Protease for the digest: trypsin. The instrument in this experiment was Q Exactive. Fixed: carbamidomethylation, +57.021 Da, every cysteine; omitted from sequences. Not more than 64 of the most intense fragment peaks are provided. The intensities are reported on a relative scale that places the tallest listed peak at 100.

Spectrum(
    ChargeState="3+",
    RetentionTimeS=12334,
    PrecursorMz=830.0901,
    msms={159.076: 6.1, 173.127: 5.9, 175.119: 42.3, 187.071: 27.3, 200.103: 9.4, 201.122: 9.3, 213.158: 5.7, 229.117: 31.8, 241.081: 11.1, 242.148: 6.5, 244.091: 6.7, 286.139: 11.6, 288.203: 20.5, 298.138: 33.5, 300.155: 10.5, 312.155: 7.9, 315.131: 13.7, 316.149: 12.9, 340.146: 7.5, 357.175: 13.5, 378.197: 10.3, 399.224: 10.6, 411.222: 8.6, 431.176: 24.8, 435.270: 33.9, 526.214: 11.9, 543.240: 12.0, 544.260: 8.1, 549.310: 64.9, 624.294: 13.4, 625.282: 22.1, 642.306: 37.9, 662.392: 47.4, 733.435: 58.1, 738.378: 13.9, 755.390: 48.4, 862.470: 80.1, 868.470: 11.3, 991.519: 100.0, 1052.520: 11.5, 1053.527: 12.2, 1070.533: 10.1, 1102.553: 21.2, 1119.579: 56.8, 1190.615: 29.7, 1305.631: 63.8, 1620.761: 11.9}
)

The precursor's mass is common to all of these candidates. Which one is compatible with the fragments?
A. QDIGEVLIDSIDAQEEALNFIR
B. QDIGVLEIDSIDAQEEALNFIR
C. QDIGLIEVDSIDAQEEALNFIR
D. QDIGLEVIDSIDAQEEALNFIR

QDIGEVLIDSIDAQEEALNFIR, option A.

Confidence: 99%
Fragment ions:
mz,ion
175.12,y(1) +R
288.20,y(2) +I
435.27,y(3) +F
549.31,y(4) +N
662.39,y(5) +L
733.44,y(6) +A
862.47,y(7) +E
991.52,y(8) +E
1119.58,y(9) +Q
1190.62,y(10) +A
1305.63,y(11) +D
1620.76,y(14) +DSI
244.09,b(2) +QD
357.18,b(3) +I
543.24,b(5) +GE
642.31,b(6) +V
755.39,b(7) +L
868.47,b(8) +I
1070.53,b(10) +DS
1102.55,y(9)-NH3
340.15,b(3)-NH3
526.21,b(5)-NH3
624.29,b(6)-H2O
625.28,b(6)-NH3
1052.52,b(10)-H2O
159.08,GE-CO internal
173.13,SI-CO internal
187.07,GE internal
200.10,AQ internal
201.12,SI internal
213.16,VL internal
229.12,DI internal
286.14,DIG internal
298.14,IDS-H2O internal
300.16,IGE internal
315.13,DAQ internal
316.15,IDS internal
399.22,IGEV internal
431.18,DSID internal
1053.53,b(10)-H2O 13C